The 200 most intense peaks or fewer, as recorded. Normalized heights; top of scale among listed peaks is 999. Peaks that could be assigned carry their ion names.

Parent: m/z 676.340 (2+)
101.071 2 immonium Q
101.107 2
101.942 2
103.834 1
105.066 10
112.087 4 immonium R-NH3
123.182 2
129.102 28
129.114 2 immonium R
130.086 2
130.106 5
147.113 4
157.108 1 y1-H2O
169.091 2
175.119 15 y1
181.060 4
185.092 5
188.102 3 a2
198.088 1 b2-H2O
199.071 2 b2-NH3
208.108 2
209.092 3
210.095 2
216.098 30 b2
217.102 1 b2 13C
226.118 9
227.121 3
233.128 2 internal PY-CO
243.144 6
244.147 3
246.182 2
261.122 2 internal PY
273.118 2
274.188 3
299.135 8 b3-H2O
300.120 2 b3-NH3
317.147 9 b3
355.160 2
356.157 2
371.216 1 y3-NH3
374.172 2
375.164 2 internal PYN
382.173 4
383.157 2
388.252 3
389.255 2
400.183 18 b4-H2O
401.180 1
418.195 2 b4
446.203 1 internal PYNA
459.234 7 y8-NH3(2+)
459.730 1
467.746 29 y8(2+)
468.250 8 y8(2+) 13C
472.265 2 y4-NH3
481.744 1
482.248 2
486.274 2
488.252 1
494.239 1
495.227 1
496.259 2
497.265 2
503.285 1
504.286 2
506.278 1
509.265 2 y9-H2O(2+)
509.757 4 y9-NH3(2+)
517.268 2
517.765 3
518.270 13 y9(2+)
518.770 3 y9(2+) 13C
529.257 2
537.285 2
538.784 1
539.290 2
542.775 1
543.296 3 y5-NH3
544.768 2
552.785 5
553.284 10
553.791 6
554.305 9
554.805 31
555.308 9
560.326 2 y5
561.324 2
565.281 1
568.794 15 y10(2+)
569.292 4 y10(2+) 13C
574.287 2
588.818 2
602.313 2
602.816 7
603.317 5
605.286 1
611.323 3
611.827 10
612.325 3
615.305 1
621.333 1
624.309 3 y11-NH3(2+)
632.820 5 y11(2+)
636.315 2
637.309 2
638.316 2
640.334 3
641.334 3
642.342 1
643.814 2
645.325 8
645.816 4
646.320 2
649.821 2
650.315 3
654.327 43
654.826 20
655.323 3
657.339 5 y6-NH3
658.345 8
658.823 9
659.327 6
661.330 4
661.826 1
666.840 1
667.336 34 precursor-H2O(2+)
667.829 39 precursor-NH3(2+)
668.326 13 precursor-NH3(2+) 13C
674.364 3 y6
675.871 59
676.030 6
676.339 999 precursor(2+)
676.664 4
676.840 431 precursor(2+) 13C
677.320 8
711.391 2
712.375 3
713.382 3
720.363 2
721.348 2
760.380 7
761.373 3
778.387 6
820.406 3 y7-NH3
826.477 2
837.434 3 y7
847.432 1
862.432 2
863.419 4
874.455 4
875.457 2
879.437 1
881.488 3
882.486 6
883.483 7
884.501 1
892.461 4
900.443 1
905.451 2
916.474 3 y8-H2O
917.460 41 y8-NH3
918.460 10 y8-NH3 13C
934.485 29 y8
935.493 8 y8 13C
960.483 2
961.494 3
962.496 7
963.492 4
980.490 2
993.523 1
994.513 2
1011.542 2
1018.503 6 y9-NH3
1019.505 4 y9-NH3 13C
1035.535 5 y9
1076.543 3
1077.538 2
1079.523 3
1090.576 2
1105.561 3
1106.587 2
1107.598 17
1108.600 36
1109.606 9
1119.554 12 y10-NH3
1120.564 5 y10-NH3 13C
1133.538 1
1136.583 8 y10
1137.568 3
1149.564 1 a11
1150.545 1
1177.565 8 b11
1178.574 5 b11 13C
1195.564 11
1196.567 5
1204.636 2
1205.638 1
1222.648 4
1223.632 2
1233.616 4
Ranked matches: {"SQTTPYNATGRR": "confident"}
Modifications: none
Calculated monoisotopic mass: 1350.6640 Da
Matched intensity: 74%
Bond coverage: 8 of 11
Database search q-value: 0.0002
Residues whose order the peaks leave open: A8-R11

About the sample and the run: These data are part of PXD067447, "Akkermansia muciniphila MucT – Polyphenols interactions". The sample originates from Akkermansia muciniphila ATCC BAA-835. Conditions of this sample: strain: MucT (ATCC BAA-835); material: cells; medium: basal medium; treatment: vehicle control; time: 12 h. Digestion of the proteins employed trypsin. Fragmentation by HCD; spectra measured on Orbitrap Exploris 480.